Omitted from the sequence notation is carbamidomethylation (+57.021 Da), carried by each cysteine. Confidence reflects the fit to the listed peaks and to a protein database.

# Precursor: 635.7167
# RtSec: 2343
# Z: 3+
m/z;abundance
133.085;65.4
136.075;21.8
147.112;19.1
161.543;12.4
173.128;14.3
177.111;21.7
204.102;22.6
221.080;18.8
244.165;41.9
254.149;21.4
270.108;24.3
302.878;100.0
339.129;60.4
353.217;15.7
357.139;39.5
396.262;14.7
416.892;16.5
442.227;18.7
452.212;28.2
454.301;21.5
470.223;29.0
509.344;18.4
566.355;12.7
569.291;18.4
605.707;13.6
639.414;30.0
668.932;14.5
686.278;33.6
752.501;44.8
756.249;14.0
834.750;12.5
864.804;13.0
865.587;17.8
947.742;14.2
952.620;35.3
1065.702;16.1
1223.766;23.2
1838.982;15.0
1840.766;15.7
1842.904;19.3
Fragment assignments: y1 +K (147.112), y2 +P (244.165), y4 +PL (454.301), y6 +GK (639.414), y7 +L (752.501), y8 +I (865.587), y9 +S (952.620), y10 +I (1065.702), y12 +SA (1223.766), y13(2+) +L (668.932), b3 +[Delta:H(2)C(2)]-AGD (270.108), b4 +S (357.139), b5 +I (470.223), b6 +V (569.291), b4-18 (339.129), b5-18 (452.212), a5 (442.227), int LGKP (396.262)
Best candidate: [Delta:H(2)C(2)]-AGDSIVLSAISILGKPLPK (prob. 90%)
PTMs: an acetaldehyde adduct on the N-terminus
Mass error: -3.3 ppm
Intensity explained: 49%
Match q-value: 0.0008
Source protein: Titin (Ttn, A2ASS6)
Taxon: Mus musculus
Order not fixed by the main ion series: A1-D3, S8-A9, G14-K15, P16-L17

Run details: Sample organism: Mus musculus. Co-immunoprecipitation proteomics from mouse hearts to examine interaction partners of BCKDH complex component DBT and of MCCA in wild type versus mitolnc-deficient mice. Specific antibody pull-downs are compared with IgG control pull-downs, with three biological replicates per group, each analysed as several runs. Experimental condition: genotype: wild type; treatment: anti-MCCA antibody pull-down. Enzymatic digestion was performed using trypsin. MS instrument: Q Exactive | fragmentation: HCD.